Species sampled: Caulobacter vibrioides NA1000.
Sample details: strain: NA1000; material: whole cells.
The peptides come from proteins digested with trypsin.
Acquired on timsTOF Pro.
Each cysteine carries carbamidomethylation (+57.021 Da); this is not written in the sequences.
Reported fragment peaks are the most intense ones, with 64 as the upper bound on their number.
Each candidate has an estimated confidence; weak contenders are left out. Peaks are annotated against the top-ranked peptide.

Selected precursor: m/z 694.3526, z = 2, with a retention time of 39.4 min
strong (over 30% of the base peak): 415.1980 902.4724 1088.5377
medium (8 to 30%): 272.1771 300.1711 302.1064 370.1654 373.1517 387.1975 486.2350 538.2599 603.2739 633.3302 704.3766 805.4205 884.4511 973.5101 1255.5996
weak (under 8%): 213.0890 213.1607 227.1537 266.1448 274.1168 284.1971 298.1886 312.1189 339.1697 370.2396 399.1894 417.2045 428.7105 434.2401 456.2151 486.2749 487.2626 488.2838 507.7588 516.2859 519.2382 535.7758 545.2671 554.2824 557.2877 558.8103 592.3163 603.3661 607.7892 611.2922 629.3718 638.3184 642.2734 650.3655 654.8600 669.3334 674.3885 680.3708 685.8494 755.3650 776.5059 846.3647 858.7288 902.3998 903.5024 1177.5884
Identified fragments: 387.1975 y3 +PDR; 633.3302 y5 +FV; 704.3766 y6 +A; 805.4205 y7 +T; 902.4724 y8 +P; 973.5101 y9 +A; 487.2626 y9(2+); 1088.5377 y10 +D; 300.1711 b2 +LW; 415.1980 b3 +D; 486.2350 b4 +A; 272.1771 a2; 213.0890 int PD; 373.1517 int WDA; 516.2859 int PTAFV
Likeliest peptide: LWDAPTAFVPDR [99%]
PTMs: none; Elemental formula: C65H94N16O18; Mass error: -1.8 ppm; Intensity explained: 58%; Bond coverage: 7 of 11; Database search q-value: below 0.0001; Organism: Caulobacter vibrioides